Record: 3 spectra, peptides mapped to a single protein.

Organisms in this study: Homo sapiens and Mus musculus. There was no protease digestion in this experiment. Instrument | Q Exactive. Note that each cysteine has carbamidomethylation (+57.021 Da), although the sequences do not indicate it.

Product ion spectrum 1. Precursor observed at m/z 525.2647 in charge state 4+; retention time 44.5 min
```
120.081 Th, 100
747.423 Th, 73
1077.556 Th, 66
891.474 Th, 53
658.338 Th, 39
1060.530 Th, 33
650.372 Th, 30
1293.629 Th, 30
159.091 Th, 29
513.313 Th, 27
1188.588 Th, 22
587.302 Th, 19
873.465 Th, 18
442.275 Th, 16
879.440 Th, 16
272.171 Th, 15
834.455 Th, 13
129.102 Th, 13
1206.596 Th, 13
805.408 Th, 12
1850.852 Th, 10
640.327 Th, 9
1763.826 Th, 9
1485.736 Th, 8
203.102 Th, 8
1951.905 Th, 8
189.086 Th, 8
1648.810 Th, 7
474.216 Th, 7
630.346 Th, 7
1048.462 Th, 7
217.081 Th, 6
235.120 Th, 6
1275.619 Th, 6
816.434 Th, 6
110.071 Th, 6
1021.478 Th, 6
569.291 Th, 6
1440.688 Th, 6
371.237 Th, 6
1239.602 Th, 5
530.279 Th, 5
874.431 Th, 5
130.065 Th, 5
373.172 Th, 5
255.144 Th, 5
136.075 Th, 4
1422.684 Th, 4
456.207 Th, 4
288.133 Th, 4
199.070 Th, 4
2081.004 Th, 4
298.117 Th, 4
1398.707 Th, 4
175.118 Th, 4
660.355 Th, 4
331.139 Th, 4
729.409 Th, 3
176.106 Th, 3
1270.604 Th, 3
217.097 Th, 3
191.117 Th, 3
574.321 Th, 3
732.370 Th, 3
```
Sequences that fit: {"KEDTLAFSEWGSPHAAVPR": "very high"}
Annotated peaks:
110.071  imm H
120.081  imm F
159.091  imm W
175.118  y1+
189.086  int(DT-CO)
199.070  int(DT-H2O)
217.081  int(DT)
235.120  int(PH)
255.144  y2-NH3+
272.171  y2+
331.139  int(WGS)
371.237  y3+
373.172  b3+
442.275  y4+
456.207  b4-H2O+
474.216  b4+
513.313  y5+
530.279  y10-H2O++
569.291  b5-H2O+
587.302  b5+
630.346  a6+
640.327  b6-H2O+
650.372  y6+
658.338  b6+
747.423  y7+
805.408  b7+
834.455  y8+
873.465  y9-H2O+
874.431  b8-H2O+
891.474  y9+
1021.478  b9+
1060.530  y10-NH3+
1077.556  y10+
1188.588  y11-H2O+
1206.596  y11+
1275.619  y12-H2O+
1293.629  y12+
1422.684  y13-H2O+
1440.688  y13+
1951.905  y18-H2O+

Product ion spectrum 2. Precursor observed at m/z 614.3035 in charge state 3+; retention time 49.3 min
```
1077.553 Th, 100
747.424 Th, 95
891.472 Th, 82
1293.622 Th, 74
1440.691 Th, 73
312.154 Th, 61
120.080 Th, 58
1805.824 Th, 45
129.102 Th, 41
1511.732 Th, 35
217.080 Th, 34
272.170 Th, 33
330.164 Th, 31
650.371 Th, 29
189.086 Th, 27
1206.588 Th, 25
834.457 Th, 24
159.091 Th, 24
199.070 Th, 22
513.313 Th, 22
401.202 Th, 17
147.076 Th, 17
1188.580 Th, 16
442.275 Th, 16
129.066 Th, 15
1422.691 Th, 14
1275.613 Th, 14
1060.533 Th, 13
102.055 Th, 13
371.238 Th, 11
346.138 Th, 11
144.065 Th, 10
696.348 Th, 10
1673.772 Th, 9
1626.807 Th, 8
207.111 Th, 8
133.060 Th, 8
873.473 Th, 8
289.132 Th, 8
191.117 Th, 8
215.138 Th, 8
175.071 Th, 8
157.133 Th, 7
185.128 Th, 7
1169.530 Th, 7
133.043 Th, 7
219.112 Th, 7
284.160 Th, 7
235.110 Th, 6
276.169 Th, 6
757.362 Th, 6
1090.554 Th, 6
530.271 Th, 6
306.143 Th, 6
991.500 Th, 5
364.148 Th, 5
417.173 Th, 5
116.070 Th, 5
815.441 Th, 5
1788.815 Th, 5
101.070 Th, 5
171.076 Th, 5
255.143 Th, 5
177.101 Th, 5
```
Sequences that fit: {"DTLAFSEWGSPHAAVPR": "very high"}
Annotated peaks:
102.055  imm E
120.080  imm F
157.133  int(LA-CO)
159.091  imm W
185.128  int(LA)
189.086  a2+
191.117  int(AF-CO)
199.070  b2-H2O+
215.138  int(TL)
217.080  b2+
219.112  int(AF)
255.143  y2-NH3+
272.170  y2+
306.143  int(AFS)
312.154  b3-H2O+
330.164  b3+
346.138  int(FSE-H2O)
364.148  int(FSE)
371.238  y3+
401.202  b4+
442.275  y4+
513.313  y5+
650.371  y6+
747.424  y7+
834.457  y8+
873.473  y9-H2O+
891.472  y9+
1060.533  y10-NH3+
1077.553  y10+
1188.580  y11-H2O+
1206.588  y11+
1275.613  y12-H2O+
1293.622  y12+
1422.691  y13-H2O+
1440.691  y13+
1511.732  y14+

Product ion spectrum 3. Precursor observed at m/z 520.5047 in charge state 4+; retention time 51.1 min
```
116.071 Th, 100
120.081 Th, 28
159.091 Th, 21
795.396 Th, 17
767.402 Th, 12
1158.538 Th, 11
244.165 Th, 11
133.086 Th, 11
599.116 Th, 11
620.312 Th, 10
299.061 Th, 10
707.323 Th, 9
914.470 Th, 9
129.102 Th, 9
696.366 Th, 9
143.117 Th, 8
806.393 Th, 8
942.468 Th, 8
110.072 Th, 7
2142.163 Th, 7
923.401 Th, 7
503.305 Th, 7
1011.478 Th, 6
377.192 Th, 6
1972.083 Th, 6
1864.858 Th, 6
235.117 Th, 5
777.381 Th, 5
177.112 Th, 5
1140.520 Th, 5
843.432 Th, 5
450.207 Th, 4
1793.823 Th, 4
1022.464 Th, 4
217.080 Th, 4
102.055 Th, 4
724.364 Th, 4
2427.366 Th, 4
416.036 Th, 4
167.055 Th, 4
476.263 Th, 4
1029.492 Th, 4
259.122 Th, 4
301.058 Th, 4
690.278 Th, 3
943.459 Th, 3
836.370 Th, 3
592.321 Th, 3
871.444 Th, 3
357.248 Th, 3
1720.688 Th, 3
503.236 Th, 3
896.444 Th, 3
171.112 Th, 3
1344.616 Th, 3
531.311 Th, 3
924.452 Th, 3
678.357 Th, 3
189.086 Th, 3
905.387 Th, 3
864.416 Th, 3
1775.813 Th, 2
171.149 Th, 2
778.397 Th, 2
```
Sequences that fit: {"HKEDTLAFSEWGSPHAAVP": "very high"}
Annotated peaks:
102.055  imm E
110.072  imm H
116.071  y1+
120.081  imm F
143.117  int(AV-CO)
159.091  imm W
171.112  int(AV)
189.086  int(DT-CO)
217.080  int(DT)
235.117  int(PH)
377.192  b3-H2O+
476.263  int(PHAAV)
678.357  y7+
696.366  a6+
724.364  b6+
767.402  a7+
777.381  b7-H2O+
795.396  b7+
914.470  a8+
924.452  b8-H2O+
942.468  b8+
1011.478  b9-H2O+
1029.492  b9+
1140.520  b10-H2O+
1158.538  b10+
1344.616  b11+
1775.813  b16-H2O+
1793.823  b16+
1864.858  b17+

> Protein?
Pancreatic polypeptide prohormone (PPY, P01298, Homo sapiens).

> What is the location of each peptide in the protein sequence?
HKEDTLAFSEWGSPHAAVP (69-87), KEDTLAFSEWGSPHAAVPR (70-88), DTLAFSEWGSPHAAVPR (72-88).

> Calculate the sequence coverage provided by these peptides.
20 of 95 amino acid residues (21%).